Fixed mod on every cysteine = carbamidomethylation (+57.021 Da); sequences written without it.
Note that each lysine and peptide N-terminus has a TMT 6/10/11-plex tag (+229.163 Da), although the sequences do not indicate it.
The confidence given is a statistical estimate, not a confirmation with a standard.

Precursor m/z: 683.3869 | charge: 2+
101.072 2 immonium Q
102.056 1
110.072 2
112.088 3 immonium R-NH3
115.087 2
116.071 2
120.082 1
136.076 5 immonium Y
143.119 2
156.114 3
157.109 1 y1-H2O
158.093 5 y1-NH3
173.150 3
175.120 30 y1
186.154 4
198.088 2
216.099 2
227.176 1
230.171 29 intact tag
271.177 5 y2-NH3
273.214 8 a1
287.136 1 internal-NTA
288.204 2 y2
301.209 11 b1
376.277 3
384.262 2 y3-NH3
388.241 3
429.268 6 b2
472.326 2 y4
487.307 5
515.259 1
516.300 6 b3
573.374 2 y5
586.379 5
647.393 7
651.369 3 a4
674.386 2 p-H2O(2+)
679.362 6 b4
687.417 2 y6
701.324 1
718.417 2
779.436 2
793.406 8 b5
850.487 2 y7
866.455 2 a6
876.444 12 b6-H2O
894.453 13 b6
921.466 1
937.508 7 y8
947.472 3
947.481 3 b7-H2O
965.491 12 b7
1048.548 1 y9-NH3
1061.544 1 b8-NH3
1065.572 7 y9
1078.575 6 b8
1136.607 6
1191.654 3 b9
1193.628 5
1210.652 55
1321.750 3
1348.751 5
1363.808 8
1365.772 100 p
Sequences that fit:
1. AQSYNTALLR: secure, 99%
Mods: only the fixed ones
Formula: C57[13C]4H101N16[15N]O18
Calculated monoisotopic mass: 1364.7615 Da
Precursor mass error: -1.7 ppm
Explained intensity: 69%
Bond coverage: 9 of 9
Source protein: NAD(P)H-dependent oxidoreductase (H16_A1676, Q0KB16)
Organism: Cupriavidus necator
Precursor neutral mass: 1364.759 Da
Order not shown by the fragments: none

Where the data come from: The sample comes from Cupriavidus necator H16. Peptides were generated by digestion with trypsin. Acquired on Q Exactive. Fragment peaks have been charge-reduced to 1+ wherever their charge could be determined.